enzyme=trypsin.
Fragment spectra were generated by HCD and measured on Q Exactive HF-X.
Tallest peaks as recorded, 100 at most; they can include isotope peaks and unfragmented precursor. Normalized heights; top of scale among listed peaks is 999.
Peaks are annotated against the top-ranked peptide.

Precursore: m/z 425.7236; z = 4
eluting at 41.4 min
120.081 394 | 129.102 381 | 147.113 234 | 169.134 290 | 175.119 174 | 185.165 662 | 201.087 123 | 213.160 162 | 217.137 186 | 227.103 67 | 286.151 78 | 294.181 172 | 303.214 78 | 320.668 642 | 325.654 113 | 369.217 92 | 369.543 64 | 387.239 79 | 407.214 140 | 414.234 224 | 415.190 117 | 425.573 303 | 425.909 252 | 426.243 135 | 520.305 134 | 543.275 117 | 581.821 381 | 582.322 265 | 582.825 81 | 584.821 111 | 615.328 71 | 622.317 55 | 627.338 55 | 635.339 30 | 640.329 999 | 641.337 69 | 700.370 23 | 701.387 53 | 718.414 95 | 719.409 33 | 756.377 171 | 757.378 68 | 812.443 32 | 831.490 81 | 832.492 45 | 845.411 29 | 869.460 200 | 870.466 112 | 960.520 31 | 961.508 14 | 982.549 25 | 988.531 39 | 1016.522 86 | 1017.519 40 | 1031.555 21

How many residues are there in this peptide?
Number of residues: 13.

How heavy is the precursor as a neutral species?
1698.865 Da, from (m/z − 1.00728) × 4.

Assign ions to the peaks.
175.119 is y1+ +R | 286.151 is b2+ +RE | 415.190 is b3+ +E | 407.214 is b6++ +LER | 520.305 is b8++ +IL | 584.821 is b9++ +E | 640.329 is b10-H2O++

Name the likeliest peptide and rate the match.
* REELERILEENNR (prob. 0.98)

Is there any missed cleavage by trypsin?
2 skipped, after R1 and R6.